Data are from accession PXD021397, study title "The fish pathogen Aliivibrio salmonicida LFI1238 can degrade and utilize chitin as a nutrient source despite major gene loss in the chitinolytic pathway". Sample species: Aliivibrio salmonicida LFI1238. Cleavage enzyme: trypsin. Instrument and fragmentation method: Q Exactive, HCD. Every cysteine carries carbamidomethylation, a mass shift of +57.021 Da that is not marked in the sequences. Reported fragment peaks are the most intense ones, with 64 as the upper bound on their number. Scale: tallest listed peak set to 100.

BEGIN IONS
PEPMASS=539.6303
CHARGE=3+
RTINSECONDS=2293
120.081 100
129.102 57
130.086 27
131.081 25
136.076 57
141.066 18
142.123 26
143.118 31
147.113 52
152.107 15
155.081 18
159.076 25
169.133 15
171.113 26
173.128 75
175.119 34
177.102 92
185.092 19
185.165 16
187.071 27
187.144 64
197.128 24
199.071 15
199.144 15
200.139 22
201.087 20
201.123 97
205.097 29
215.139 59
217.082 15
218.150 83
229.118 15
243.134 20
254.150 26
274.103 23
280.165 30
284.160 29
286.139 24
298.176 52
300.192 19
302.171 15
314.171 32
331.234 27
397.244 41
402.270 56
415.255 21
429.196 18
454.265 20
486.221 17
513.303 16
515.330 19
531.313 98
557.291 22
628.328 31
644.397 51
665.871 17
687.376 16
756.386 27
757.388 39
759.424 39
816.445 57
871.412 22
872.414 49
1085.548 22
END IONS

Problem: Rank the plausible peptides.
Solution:
  LTTVVADTGDIEAIAK 99%

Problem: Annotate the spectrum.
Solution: {"y1-H2O": 129.102, "y1-NH3": 130.086, "internal TG-CO": 131.081, "internal TG-H2O": 141.066, "internal VA-CO": 143.118, "y1": 147.113, "internal TG": 159.076, "internal VA": 171.113, "internal AD": 187.071, "a2": 187.144, "b2-H2O": 197.128, "internal DT-H2O": 199.071, "internal VV": 199.144, "y2-H2O": 200.139, "internal EA": 201.087, "y2-NH3": 201.123, "b2": 215.139, "internal DT": 217.082, "y2": 218.150, "internal DI": 229.118, "internal IE": 243.134, "internal DTG": 274.103, "internal TTV-H2O": 284.160, "internal VAD": 286.139, "b3-H2O": 298.176, "internal TVV": 300.192, "internal TTV": 302.171, "internal IEA": 314.171, "y3": 331.234, "b4-H2O": 397.244, "y4": 402.270, "b4": 415.255, "internal DIEA": 429.196, "y5-H2O": 513.303, "y5": 531.313, "y6": 644.397, "y7": 759.424, "y8": 816.445, "y11-H2O": 1085.548}

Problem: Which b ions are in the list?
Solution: b2 and b4.